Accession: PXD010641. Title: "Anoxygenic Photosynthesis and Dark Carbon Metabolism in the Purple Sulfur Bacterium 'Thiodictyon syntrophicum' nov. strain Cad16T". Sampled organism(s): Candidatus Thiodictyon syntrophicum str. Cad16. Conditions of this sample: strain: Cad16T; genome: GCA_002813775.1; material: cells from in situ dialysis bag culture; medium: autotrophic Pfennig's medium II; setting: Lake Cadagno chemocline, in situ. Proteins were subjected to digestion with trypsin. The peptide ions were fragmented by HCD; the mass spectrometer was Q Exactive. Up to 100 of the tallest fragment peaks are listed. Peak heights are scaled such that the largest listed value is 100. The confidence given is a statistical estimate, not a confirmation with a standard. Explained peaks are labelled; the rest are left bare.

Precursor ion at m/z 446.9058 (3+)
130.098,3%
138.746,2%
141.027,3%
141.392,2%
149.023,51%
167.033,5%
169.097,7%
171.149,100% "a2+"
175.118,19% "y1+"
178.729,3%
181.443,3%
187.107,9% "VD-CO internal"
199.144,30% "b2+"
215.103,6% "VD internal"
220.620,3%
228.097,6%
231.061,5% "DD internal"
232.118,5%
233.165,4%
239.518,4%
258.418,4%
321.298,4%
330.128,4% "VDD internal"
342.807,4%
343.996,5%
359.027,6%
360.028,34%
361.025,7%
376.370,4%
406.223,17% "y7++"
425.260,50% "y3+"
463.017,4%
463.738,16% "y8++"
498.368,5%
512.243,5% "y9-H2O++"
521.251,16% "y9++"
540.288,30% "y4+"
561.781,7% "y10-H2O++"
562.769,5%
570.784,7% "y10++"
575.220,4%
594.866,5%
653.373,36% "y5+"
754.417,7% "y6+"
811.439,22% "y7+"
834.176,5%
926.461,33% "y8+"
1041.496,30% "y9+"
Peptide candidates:
1. VVVDDGTLDHLR: very high, 99%
Modified residues: none
Molecular formula: C57H95N17O20
Precursor mass error: +1.2 ppm
Bonds covered: 9 of 11
Protein's organism: Candidatus Thiodictyon
Order not fixed by the main ion series: H10-L11